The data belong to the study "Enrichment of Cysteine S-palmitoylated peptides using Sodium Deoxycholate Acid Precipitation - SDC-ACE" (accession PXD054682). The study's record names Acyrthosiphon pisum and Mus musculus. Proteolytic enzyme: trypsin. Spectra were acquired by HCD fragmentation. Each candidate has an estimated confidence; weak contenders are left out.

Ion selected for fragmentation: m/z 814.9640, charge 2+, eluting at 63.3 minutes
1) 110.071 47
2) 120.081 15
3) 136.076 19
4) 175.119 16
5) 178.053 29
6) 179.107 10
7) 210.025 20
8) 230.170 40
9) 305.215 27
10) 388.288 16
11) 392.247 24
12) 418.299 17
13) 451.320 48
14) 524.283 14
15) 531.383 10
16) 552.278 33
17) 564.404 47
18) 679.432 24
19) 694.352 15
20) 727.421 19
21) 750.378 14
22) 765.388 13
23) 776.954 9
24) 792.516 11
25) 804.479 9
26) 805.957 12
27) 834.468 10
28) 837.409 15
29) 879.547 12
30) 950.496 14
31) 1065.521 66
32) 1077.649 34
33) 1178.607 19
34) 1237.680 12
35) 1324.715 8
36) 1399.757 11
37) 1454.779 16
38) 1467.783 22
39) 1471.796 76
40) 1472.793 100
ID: [TMTpro]-SC[Carbamidomethyl]PTSLDIK[TMTpro]
Match confidence: 99%
Could also be: -
Error: +2.1 ppm | Share of listed intensity explained: 44% | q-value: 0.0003 | Source protein: Dihydropyrimidine dehydrogenase [NADP(+)] (Dpyd, Q8CHR6) | Position in protein: 90-98 | Observed mass: 1627.913 Da | Residues whose order the peaks leave open: P3-T4
Peak assignments: 305.22 is whole tag; 392.25 is b1; 451.32 is y1; 524.28 is a2; 552.28 is b2; 564.40 is y2; 679.43 is y3; 750.38 is b4; 792.52 is y4; 805.96 is p-H2O^2+; 837.41 is b5; 879.55 is y5; 950.50 is b6; 1065.52 is b7; 1077.65 is y7; 1178.61 is b8; 1237.68 is y8